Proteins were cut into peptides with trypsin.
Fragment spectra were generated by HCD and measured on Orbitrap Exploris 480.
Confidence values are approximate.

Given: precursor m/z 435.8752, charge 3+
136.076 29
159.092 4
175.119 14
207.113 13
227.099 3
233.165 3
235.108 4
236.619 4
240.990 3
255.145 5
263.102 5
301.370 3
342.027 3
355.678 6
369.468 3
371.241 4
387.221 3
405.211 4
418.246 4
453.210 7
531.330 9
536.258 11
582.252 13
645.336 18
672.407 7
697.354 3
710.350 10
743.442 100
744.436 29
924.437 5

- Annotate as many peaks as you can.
  imm. Y: 136.076
y1: 175.119
a2: 207.113
b2: 235.108
y5^2: 355.678
y6^2: 405.211
y3: 453.210
y8^2: 536.258
y4: 582.252
y5: 710.350
y7: 924.437

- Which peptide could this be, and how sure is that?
  AYFDVKEYDR (prob. 0.99)